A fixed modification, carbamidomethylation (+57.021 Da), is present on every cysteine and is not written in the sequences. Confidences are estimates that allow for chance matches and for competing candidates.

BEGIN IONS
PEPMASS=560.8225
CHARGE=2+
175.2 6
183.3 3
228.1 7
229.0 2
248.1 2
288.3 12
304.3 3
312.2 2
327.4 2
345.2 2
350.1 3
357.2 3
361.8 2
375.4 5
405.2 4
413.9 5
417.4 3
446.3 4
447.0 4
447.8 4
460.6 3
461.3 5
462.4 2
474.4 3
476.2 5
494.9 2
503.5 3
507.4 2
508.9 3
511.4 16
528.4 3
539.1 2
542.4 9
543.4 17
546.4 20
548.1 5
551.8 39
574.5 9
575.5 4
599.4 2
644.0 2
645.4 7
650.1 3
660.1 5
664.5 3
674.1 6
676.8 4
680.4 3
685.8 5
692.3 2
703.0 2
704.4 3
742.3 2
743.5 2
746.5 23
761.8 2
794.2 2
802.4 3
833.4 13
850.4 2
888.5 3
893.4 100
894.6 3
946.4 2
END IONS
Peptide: VKFTVEELR 99%
Mods: none; Formula: C51H85N13O15; Monoisotopic mass: 1119.6288 Da; Explained intensity: 61%; Measured neutral mass: 1119.630 Da
Fragment matches: 175.2 (y1) | 288.3 (y2) | 417.4 (y3) | 546.4 (y4) | 645.4 (y5) | 746.5 (y6) | 893.4 (y7) | 511.4 (y8++) | 228.1 (b2) | 375.4 (b3) | 476.2 (b4) | 704.4 (b6) | 833.4 (b7) | 528.4 (y4-H2O) | 357.2 (b3-H2O) | 551.8 (parent-H2O++) | 894.6 (y7 iso1)

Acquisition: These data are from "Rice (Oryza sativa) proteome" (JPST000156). Sample: Oryza sativa. Conditions of this sample: material: undifferentiated cultured cells; extract: tryptic digest; fraction: IEF fraction 4. The digesting enzyme was trypsin. Instrument for these spectra: LTQ Orbitrap. MS2 resolution: low (0.5 m/z tolerance).